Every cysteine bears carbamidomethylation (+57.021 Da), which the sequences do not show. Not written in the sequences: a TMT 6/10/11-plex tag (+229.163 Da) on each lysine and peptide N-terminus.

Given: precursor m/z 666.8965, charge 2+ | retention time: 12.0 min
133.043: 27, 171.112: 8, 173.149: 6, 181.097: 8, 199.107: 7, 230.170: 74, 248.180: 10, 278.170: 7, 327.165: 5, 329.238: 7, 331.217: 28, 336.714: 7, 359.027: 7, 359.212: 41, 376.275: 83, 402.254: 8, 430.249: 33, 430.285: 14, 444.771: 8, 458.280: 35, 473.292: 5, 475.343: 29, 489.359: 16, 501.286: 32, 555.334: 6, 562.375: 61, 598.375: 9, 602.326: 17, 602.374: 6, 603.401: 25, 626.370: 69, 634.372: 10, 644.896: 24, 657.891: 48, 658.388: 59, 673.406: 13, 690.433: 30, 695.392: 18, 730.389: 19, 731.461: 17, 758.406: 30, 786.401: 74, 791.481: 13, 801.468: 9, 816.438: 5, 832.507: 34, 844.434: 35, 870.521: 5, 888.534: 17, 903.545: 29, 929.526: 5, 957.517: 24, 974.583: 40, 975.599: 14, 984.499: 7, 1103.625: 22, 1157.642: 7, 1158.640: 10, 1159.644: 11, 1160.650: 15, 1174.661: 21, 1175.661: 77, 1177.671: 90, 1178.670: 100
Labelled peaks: tag ion 230.170; a1 331.217; b1 359.212; y1 376.275; a2 402.254; b2 430.249; a3 473.292; y2 489.359; b3 501.286; y3 603.401; prec-H2O^2 657.891; prec-NH3^2 658.388; b5 730.389; y4 731.461; a6 816.438; y5 832.507; b6 844.434; y6 903.545; a7 929.526; b7 957.517; y7 974.583
Rank 1: EAATQNLK, probability 0.99
Molecular formula: C52[13C]8H103N13[15N]2O18 | Calculated mass: 1331.7815 Da | Bonds covered: 7 of 7 | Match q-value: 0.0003 | Protein: Phosphatase PP2A regulatory subunit A/Splicing factor 3B subunit 1-like HEAT repeat domain-containing protein (CTHT_0026380, G0S6I9) | Position in protein: 447-454 | Protein's organism: Chaetomium thermophilum

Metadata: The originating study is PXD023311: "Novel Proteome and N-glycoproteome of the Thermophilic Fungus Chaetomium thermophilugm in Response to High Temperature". The sample was sourced from Thermochaetoides thermophila. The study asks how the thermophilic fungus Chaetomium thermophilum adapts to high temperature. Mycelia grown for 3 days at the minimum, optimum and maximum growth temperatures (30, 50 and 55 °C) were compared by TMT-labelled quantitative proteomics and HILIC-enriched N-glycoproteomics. Sample details: strain: CGMCC 3.17990; material: mycelium; medium: CCM medium; time: 3 days growth; temperature: 30, 50 and 55 °C mixed in one TMT set; fraction: 17. Peptides were generated by digestion with trypsin. Fragment spectra were generated by HCD and measured on Q Exactive Plus.